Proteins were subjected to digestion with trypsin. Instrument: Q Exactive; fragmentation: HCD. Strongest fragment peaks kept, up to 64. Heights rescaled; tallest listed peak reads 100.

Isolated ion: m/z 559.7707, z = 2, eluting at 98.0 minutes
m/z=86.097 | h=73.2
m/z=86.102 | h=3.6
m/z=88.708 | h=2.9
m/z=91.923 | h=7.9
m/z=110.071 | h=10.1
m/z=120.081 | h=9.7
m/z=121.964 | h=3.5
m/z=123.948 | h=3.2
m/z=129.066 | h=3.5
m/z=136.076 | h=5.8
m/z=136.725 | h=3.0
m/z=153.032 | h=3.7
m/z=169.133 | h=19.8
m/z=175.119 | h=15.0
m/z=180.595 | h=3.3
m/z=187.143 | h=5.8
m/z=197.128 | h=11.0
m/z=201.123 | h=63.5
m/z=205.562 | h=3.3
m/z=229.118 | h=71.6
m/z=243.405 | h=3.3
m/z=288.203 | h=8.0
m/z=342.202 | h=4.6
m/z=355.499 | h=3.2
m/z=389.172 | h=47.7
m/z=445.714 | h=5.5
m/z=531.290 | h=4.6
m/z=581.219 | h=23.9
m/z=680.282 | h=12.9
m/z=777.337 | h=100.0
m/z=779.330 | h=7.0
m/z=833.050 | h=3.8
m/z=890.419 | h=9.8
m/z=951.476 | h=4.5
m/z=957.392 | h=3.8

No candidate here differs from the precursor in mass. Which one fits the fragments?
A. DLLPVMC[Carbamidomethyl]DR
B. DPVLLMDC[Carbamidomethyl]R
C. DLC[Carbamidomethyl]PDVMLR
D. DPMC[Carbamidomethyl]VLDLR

A (DLLPVMC[Carbamidomethyl]DR). Series b and y, matched ions: 9 for A, 2 for B, 5 for C and 2 for D.

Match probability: 0.99
Explained peaks: 86.097 = immonium L/I | 169.133 = internal PV-CO | 175.119 = y1 | 197.128 = internal PV | 201.123 = a2 | 229.118 = b2 | 342.202 = b3 | 389.172 = y6++ | 445.714 = y7++ | 581.219 = y4 | 680.282 = y5 | 777.337 = y6 | 890.419 = y7